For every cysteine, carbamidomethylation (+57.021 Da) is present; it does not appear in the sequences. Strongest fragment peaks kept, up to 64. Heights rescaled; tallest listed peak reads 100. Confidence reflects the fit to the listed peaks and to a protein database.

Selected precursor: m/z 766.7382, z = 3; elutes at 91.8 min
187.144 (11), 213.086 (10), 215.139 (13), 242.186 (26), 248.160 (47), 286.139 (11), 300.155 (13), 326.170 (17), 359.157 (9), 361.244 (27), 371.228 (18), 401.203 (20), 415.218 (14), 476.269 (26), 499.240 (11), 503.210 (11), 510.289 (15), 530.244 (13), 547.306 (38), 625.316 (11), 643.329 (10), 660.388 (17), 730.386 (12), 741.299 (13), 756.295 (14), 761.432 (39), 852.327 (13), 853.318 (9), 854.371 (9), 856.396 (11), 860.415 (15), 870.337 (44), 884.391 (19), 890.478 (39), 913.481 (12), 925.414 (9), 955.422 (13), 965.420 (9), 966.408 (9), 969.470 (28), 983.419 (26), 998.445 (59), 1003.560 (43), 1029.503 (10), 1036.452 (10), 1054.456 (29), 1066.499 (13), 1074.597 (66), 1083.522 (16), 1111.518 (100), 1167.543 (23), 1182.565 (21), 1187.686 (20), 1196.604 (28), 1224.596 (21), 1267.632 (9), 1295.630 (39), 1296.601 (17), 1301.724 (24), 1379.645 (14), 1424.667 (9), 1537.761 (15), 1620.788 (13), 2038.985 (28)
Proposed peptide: LKETEQMHNIALETIADITK
Certainty: almost certain
Mods: none; Elemental formula: C99H168N26O34S; Theoretical neutral mass: 2297.1937 Da; Error: -0.4 ppm; Backbone bonds with an ion: 14 of 19; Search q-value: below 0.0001; Precursor neutral mass: 2297.193 Da
Annotation:
- y2, 248.160
- y3, 361.244
- y4, 476.269
- y5, 547.306
- y6, 660.388
- y7, 761.432
- y8, 890.478
- y9, 1003.560
- y10, 1074.597
- y11, 1187.686
- y12, 1301.724
- y17+++, 643.329
- b2, 242.186
- b3, 371.228
- b7, 860.415
- b8++, 499.240
- b9, 1111.518
- b10, 1224.596
- b11, 1295.630
- b13, 1537.761
- b17++, 969.470
- y18-H2O, 2038.985
- b14-H2O, 1620.788
- a9, 1083.522
- a10, 1196.604
- internal-TI-CO, 187.144
- internal-TI, 215.139
- internal-IAD, 300.155
- internal-TEQ, 359.157
- internal-TIAD, 401.203
- internal-ALET, 415.218

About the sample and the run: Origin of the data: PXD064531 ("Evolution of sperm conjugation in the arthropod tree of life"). Sample details: organism: Cuerna striata; material: spermatostyles (pooled from several males); extract: SDS-PAGE gel slice, in-gel tryptic digest; fraction: gel slice 2. The proteins underwent trypsin digestion. The experiment used Orbitrap Fusion Lumos as its mass spectrometer.